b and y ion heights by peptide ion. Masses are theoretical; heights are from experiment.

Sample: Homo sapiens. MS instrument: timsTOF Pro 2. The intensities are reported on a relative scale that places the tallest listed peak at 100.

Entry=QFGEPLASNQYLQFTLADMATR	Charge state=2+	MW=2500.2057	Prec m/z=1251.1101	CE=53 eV
276.167  75 = y2
462.198  67 = b4
593.271  87 = y5
664.308  45 = y6
672.335  59 = b6
743.372  85 = b7
777.392  38 = y7
830.404  55 = b8
878.440  100 = y8
944.447  61 = b9
1025.508  85 = y9
1153.567  33 = y10
1235.569  70 = b11
1266.651  40 = y11
1348.653  45 = b12
1623.780  79 = b14
END

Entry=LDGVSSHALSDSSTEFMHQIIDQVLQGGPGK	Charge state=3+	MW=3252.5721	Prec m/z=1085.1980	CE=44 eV
472.240  41 = b5
543.289  45 = y6
656.373  55 = y7
679.315  32 = b14 2+
696.331  47 = b7
767.368  41 = b8
810.930  75 = y15 2+
880.452  13 = b9
882.891  58 = b17 2+
883.500  45 = y9
998.527  66 = y10
999.509  35 = y18 2+
1071.992  68 = b20 2+
1082.511  44 = b11
1086.541  100 = y20 2+
1111.611  42 = y11
1128.534  41 = b21 2+
1169.543  22 = b12
1187.571  38 = y22 2+
1250.076  50 = b23 2+
1279.631  13 = y24 2+
1299.611  12 = b24 2+
1348.161  30 = y25 2+
1513.238  5 = y29 2+
1633.734  42 = b16
END

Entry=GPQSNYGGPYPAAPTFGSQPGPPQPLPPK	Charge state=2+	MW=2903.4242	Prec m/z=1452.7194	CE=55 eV
873.519  48 = y8
1021.437  79 = b10
1027.594  85 = y10
1118.490  37 = b11
1260.564  100 = b13
1299.706  66 = y13
1446.774  75 = y14
1644.874  36 = y16
END

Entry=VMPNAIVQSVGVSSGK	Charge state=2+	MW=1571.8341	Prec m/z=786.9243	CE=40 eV
378.198  50 = y4
513.249  53 = b5
534.288  69 = y6
626.333  59 = b6
633.357  100 = y7
720.389  73 = y8
848.447  79 = y9
940.492  38 = b9
947.516  61 = y10
1060.600  60 = y11
1131.637  51 = y12
1245.680  97 = y13
1342.733  58 = y14
END

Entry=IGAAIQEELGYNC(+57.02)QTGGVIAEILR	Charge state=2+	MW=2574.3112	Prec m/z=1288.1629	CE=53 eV
288.203  30 = y2
313.187  52 = b4
401.287  87 = y3
530.330  52 = y4
601.367  39 = y5
683.372  89 = b7
714.451  95 = y6
812.415  100 = b8
870.541  44 = y8
925.499  64 = b9
927.562  10 = y9
982.520  39 = b10
1145.584  42 = b11
1259.627  62 = b12
1430.742  54 = y13
END

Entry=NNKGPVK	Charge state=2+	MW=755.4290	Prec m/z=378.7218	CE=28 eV
246.181  41 = y2
343.234  49 = y3
357.188  64 = b3
414.210  100 = b4
511.262  48 = b5
610.331  5 = b6
END

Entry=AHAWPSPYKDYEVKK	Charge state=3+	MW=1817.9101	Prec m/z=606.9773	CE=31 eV
280.140  66 = b3
374.276  60 = y3
466.220  51 = b4
503.319  73 = y4
536.787  96 = y8 2+
563.273  24 = b5
585.314  100 = y9 2+
628.830  44 = y10 2+
650.305  68 = b6
658.807  84 = b11 2+
666.382  44 = y5
677.356  78 = y11 2+
770.396  66 = y12 2+
772.862  8 = b13 2+
781.409  40 = y6
805.914  73 = y13 2+
909.504  30 = y7
910.421  58 = b8
1072.567  32 = y8
1169.620  27 = y9
1353.705  56 = y11
END

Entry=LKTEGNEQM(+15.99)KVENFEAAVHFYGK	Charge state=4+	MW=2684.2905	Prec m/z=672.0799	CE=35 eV
242.186  9 = b2
367.198  76 = y3
511.259  100 = y9 2+
514.266  56 = y4
529.298  32 = b5
588.290  9 = b10 2+
651.325  88 = y5
750.393  61 = y6
759.367  68 = b13 2+
821.430  63 = y7
1168.579  50 = y10
END

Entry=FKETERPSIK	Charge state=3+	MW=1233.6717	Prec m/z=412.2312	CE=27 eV
415.740  67 = y7 2+
480.261  100 = y8 2+
488.248  12 = b8 2+
544.309  36 = y9 2+
544.790  83 = b9 2+
600.383  16 = y5
729.425  98 = y6
830.473  18 = y7
959.516  53 = y8
END

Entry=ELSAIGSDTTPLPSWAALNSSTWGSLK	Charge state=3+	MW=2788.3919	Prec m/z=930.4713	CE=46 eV
260.197  43 = y2
330.166  73 = b3
347.229  79 = y3
401.203  80 = b4
404.250  81 = y4
514.287  88 = b5
546.788  82 = y10 2+
571.309  99 = b6
590.330  52 = y5
658.341  48 = b7
691.377  37 = y6
710.865  73 = y13 2+
773.368  73 = b8
778.409  72 = y7
802.907  99 = y15 2+
865.441  46 = y8
874.415  47 = b9
907.975  41 = y17 2+
958.499  83 = y18 2+
975.463  55 = b10
979.484  55 = y9
1092.568  50 = y10
1163.605  100 = y11
1185.600  9 = b12
1234.643  36 = y12
1369.685  65 = b14
1420.722  61 = y13
1507.754  33 = y14
END

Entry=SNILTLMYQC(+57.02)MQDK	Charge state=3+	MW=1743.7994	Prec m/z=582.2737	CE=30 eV
202.082  35 = b2
262.140  44 = y2
315.166  52 = b3
390.198  66 = y3
486.699  59 = y7 2+
521.239  100 = y4
529.298  49 = b5
642.382  42 = b6
659.285  67 = y10 2+
681.269  59 = y5
809.328  58 = y6
936.486  38 = b8
972.391  33 = y7
1103.432  39 = y8
1317.564  43 = y10
END

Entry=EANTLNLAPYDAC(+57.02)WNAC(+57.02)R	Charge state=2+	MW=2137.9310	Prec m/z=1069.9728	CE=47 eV
335.150  48 = y2
406.187  23 = y3
416.178  33 = b4
520.230  49 = y4
529.262  44 = b5
643.305  42 = b6
706.309  39 = y5
756.389  46 = b7
827.426  100 = b8
866.340  27 = y6
937.377  11 = y7
1052.404  40 = y8
1312.520  36 = y10
1383.557  25 = y11
1610.684  10 = y13
END